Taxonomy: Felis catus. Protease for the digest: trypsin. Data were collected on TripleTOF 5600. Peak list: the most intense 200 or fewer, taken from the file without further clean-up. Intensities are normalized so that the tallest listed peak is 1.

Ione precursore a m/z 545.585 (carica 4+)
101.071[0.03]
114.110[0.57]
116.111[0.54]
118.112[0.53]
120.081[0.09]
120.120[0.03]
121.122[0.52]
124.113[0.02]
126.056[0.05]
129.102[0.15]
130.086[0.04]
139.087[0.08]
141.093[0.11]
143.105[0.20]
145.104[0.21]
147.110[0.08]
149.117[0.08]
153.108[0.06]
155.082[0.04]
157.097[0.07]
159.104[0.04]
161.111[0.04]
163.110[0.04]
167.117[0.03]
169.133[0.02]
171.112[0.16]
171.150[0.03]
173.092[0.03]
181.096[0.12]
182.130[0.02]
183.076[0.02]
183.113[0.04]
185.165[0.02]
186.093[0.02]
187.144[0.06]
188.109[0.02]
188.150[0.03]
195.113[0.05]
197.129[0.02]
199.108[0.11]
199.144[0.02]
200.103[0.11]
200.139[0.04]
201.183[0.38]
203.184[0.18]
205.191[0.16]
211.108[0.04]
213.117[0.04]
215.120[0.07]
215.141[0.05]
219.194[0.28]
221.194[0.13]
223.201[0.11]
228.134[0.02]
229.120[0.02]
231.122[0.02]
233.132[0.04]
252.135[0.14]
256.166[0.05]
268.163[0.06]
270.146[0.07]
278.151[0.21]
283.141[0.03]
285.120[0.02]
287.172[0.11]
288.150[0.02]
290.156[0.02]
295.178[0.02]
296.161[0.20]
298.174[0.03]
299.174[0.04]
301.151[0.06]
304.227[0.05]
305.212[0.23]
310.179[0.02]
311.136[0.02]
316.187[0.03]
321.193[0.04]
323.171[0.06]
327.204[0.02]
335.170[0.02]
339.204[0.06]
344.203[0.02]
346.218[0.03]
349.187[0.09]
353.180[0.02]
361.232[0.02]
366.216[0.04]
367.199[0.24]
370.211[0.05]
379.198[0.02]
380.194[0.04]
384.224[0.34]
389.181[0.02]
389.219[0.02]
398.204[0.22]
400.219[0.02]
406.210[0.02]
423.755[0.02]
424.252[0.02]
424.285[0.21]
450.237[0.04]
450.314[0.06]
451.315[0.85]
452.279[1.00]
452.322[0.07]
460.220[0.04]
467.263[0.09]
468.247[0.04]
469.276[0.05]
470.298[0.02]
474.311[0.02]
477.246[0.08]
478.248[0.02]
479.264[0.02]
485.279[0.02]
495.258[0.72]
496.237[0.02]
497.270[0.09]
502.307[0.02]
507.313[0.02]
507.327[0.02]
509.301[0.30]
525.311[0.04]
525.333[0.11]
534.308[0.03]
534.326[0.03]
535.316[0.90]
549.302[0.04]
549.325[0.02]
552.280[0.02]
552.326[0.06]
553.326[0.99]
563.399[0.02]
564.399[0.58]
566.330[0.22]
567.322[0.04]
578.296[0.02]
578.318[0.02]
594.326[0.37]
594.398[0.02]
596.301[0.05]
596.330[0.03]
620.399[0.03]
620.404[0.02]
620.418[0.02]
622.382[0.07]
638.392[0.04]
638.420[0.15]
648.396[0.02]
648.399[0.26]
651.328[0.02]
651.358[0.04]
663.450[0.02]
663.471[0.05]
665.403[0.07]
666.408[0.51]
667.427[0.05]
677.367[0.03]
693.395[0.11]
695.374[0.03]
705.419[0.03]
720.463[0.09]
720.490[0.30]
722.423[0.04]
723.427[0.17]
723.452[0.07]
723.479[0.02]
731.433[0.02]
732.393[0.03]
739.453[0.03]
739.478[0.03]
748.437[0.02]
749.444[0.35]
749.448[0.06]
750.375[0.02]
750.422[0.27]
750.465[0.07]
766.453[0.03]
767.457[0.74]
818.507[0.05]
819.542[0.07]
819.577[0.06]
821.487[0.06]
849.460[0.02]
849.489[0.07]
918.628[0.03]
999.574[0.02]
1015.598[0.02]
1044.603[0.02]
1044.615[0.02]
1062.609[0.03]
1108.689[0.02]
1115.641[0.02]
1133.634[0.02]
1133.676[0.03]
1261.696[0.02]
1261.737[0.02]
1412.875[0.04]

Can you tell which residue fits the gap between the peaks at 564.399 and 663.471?
With a residue mass of 99.068, valine (V) matches the gap of 99.072.

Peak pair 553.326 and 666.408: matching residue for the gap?
They sit 113.082 apart, and that matches leucine or isoleucine (L/I) (residue mass 113.084).

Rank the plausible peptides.
(itraq8)-FTITPPTAQVVGVLK(itraq8)
Est. probability: 0.99

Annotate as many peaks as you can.
101.071 is Imm-Q; 114.110 is reporter ion; 116.111 is reporter ion; 118.112 is reporter ion; 120.120 is reporter ion; 121.122 is reporter ion; 129.102 is int(VG-CO); 155.082 is int(TA-H2O); 157.097 is int(VG); 167.117 is int(PP-CO); 171.112 is int(TP-CO); 171.150 is int(VV-CO); 173.092 is int(TA); 181.096 is int(TP-H2O); 195.113 is int(PP); 199.108 is int(TP); 199.144 is int(VV); 200.103 is int(AQ); 200.139 is int(QV-CO); 228.134 is int(QV); 252.135 is int(PTA-H2O); 256.166 is int(VVG); 270.146 is int(PTA); 278.151 is int(TPP-H2O); 283.141 is int(TAQ-H2O); 296.161 is int(TPP); 298.174 is int(TIT-H2O); 301.151 is int(TAQ); 305.212 is cleaved tag; 316.187 is int(TIT); 327.204 is int(QVV); 367.199 is int(PPTA); 384.224 is int(QVVG); 398.204 is int(PTAQ); 400.219 is int(TAQV); 424.285 is a(1); 451.315 is y(1); 452.279 is b(1); 452.322 is y(1) isotope; 495.258 is int(PPTAQ); 497.270 is int(PTAQV); 525.333 is a(2); 535.316 is b(2)-H2O; 553.326 is b(2); 564.399 is y(2); 594.326 is int(PPTAQV); 638.420 is a(3); 648.399 is b(3)-H2O; 663.471 is y(3); 666.408 is b(3); 720.490 is y(4); 749.448 is b(4)-H2O; 767.457 is b(4); 918.628 is y(6); 1044.603 is b(7)-H2O; 1062.609 is b(7); 1115.641 is b(8)-H2O; 1133.634 is b(8); 1261.696 is b(9); 1412.875 is y(11)

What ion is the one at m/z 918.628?
Peak m/z 918.628 -> y(6): the last 6 residues (VVGVLK), charge 1+.

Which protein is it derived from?
F-actin-capping protein subunit alpha (CAPZA1, A0ABI8A7Q3), residues 179 to 193.

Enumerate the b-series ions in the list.
b1, b2, b3, b4, b7, b8 and b9.